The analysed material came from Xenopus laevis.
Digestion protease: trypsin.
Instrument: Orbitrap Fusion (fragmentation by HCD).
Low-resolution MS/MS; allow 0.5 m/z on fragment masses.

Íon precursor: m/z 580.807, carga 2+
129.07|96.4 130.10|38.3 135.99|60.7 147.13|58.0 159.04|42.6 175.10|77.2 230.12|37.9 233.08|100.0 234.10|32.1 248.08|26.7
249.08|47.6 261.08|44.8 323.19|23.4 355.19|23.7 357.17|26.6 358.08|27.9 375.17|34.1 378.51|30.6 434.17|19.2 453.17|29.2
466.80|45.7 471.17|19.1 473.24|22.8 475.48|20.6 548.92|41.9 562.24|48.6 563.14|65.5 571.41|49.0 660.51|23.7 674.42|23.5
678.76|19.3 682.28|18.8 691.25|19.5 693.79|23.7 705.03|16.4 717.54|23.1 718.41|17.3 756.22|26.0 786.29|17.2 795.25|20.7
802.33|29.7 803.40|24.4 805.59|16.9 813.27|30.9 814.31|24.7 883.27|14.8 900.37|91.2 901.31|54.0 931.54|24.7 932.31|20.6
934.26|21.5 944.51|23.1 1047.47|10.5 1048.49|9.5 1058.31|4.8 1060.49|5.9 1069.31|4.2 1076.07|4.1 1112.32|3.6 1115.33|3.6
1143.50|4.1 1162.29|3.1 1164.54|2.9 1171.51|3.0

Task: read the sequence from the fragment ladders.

With m/z 580.807 and charge 2+, the precursor has a neutral mass of 1159.599 Da.

The y series is read from the C-terminus and starts from water plus a proton (19.018):
y1 147.13: +128.11 = K/Q
y3 375.17: +228.04 = a mass that would fit D + L/I, or E + V, or M + P, or N + N
y 756.22: +381.05 = an unread stretch
y 813.27: +57.05 = G
y 900.37: +87.10 = S
y 1047.47: +147.10 = F
Mass difference, last y ion to MH+: 113.14 = L/I

These steps get as far as LFSG{381.05}{228.04}(K/Q), leaving the gaps open. Mass does not tell L from I, so L stands for either.

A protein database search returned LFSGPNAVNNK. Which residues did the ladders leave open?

PNAV accounts for the 381.05 gap (calc. 381.201).
NN accounts for the 228.04 gap (calc. 228.086).
Whole peptide: calculated 1159.599 Da, measured 1159.599.

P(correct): 99%
Fragment annotation: {"y1-H2O": 129.07, "y1": 147.13, "a2": 233.08, "y2 or b2": 261.08, "y3-H2O": 357.17, "y3-NH3": 358.08, "y3": 375.17, "y7^2": 378.51, "parent-H2O^2": 571.41, "y7": 756.22, "b8": 786.29, "y8": 813.27, "b9-NH3 or y9-NH3": 883.27, "y9": 900.37, "y9 M+1": 901.31, "y10": 1047.47}